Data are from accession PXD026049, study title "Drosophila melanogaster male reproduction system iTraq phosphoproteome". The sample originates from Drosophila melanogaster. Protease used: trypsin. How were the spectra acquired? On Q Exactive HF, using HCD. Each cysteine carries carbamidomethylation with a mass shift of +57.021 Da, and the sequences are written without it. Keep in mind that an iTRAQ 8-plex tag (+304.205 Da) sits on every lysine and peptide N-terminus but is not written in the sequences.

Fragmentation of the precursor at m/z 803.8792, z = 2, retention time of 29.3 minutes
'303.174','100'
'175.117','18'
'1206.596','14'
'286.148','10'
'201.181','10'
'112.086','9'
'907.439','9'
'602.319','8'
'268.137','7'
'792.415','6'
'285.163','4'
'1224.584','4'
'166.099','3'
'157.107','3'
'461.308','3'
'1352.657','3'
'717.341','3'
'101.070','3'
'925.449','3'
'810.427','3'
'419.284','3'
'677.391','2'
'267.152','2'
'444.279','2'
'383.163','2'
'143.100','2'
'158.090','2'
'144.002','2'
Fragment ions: 175.117 y1 +R; 303.174 y2 +Q; 602.319 y5 +IAD; 717.341 y6 +D; 461.308 b1 +R; 157.107 y1-H2O; 158.090 y1-NH3; 285.163 y2-H2O; 286.148 y2-NH3; 677.391 b3-H3PO4; 792.415 b4-H3PO4; 907.439 b5-H3PO4; 1206.596 b8-H3PO4; 101.070 immonium Q; 112.086 immonium R-NH3
Interpretation: RFS[Phospho]DDIADQR
Probability correct: 0.99
PTMs: phosphorylation on S3 | Chemical formula: C57[13C]7H104N20[15N]O25P | Calculated monoisotopic mass: 1605.7455 Da | Explained intensity: 81% | Taxon: Drosophila melanogaster | Order taken from the database: F2-D4, I6-D8